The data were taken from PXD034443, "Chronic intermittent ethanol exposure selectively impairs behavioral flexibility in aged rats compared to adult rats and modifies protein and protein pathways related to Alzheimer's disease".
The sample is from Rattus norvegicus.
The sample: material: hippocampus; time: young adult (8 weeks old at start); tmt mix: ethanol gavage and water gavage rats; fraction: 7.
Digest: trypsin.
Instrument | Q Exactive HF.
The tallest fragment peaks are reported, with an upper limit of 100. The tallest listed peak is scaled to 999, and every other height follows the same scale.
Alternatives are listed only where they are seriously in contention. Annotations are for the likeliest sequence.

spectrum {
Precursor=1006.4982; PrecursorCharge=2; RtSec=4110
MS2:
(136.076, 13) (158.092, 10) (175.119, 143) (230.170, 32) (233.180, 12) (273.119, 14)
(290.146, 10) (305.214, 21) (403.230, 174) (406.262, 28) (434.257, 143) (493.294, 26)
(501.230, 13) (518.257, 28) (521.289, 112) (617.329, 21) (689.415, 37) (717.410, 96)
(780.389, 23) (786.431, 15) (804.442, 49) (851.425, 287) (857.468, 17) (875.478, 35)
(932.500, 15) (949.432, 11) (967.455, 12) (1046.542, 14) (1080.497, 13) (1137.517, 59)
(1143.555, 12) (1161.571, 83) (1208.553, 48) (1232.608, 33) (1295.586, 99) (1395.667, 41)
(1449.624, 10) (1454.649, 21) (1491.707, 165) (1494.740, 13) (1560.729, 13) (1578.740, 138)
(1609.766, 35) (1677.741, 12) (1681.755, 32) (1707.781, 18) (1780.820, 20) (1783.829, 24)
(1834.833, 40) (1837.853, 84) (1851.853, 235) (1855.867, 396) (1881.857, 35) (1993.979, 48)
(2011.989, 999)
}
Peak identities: y1 +R at 175.119, y2 +D at 290.146, y3 +L at 403.230, y4 +D at 518.257, y5 +V at 617.329, y6 +Y at 780.389, y7 +A at 851.425, y9 +ND at 1080.497, y10 +G at 1137.517, y11 +A at 1208.553, y12 +S at 1295.586, y14 +PV at 1491.707, y15 +S at 1578.740, b1 +(+304.21)-E at 434.257, b2 +S at 521.289, b4 +PV at 717.410, b5 +S at 804.442, b6 +A at 875.478, b7 +G at 932.500, b8 +N at 1046.542, b9 +D at 1161.571, b10 +A at 1232.608, b11 +Y at 1395.667, b12 +V at 1494.740, b13 +D at 1609.766, y1-NH3 at 158.092, y2-NH3 at 273.119, y4-NH3 at 501.230, y8-NH3 at 949.432, y15-H2O at 1560.729, b5-H2O at 786.431, b6-H2O at 857.468, b9-H2O at 1143.555, a1 at 406.262, a2 at 493.294, a4 at 689.415, parent at 2011.989, immonium Y at 136.076, cleaved tag at 305.214
Suggested sequence: (+304.21)-ESPVSAGNDAYVDLDR (confident)
PTMs: a TMTpro tag on the N-terminus
Molecular formula: C79[13C]7H135N21[15N]2O32
Monoisotopic mass: 2010.9819 Da
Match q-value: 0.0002
Source protein: Protein Hook homolog 3 (Hook3, A0A8I5ZWS4)
Precursor neutral mass: 2010.982 Da